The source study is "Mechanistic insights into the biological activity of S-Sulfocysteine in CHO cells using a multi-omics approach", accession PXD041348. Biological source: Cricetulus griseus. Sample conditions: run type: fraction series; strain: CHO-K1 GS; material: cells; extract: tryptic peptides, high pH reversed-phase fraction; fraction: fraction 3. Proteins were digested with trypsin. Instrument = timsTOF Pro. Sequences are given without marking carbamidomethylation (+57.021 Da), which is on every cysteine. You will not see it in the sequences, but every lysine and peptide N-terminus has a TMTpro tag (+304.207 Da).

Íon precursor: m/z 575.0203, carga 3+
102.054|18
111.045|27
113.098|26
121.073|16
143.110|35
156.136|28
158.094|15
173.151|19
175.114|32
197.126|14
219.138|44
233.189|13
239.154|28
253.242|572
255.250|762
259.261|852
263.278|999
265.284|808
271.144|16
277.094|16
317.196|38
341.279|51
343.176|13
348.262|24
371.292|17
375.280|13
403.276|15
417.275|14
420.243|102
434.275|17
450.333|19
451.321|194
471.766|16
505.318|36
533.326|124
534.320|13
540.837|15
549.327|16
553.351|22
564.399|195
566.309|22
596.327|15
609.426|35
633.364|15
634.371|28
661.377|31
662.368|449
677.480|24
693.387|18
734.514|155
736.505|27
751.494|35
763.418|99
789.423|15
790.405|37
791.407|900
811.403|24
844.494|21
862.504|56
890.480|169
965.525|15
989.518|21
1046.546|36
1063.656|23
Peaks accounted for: b4 at 791.407, b3 at 662.368, y2 at 564.399, y1 at 451.321, b5 at 890.480, y4 at 734.514, b2 at 533.326, b1 at 420.243, a4 at 763.418, a3 at 634.371, y3 at 677.480, imm(E) at 102.054
Best match: DLEEVVGLLK - confident
Monoisotopic mass: 1722.0424 Da
Explained intensity: 32%
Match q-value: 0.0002
Neutral mass: 1722.039 Da
Residues whose order the peaks leave open: none